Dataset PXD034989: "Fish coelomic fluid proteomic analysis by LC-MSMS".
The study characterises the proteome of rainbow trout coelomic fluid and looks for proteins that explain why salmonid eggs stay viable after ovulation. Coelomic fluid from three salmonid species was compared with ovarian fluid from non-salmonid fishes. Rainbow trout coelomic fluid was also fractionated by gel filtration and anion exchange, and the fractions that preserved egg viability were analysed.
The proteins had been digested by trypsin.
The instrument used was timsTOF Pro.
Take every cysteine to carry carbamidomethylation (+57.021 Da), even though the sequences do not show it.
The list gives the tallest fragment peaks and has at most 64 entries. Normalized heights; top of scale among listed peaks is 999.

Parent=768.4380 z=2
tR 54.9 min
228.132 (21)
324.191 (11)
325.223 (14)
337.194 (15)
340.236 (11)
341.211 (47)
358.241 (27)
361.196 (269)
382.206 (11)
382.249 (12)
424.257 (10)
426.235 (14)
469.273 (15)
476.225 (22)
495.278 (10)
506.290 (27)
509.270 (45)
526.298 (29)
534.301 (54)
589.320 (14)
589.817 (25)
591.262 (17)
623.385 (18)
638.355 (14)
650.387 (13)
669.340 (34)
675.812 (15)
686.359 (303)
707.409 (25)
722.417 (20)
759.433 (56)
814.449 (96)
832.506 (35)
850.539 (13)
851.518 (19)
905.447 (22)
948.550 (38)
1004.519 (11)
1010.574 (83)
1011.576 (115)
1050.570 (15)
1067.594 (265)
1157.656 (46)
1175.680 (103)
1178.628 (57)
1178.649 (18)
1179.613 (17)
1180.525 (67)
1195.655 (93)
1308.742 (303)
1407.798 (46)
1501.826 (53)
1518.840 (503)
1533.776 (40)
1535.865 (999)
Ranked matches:
* QVLQGPVKPLDWR 99%
Modified residues: none
Theoretical neutral mass: 1534.8620 Da
Precursor mass error: -0.4 ppm
Cleavages seen: 9 of 12
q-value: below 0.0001
Precursor neutral mass: 1534.861 Da
Residues whose order the peaks leave open: P6-V7, P9-L10, W12-R13
Explained peaks:
361.196 → y2
476.225 → y3
686.359 → y5
814.449 → y6
1010.574 → y8
1067.594 → y9
534.301 → y9++
1195.655 → y10
1308.742 → y11
1407.798 → y12
228.132 → b2
469.273 → b4
526.298 → b5
722.417 → b7
1175.680 → b11
669.340 → y5-NH3
1050.570 → y9-NH3
1178.628 → y10-NH3
589.817 → y10-NH3++
324.191 → b3-NH3
509.270 → b5-NH3
832.506 → b8-H2O
1157.656 → b11-H2O
759.433 → precursor-H2O++
1535.865 → precursor
325.223 → PVK internal
382.206 → QGPV internal
650.387 → PVKPLD internal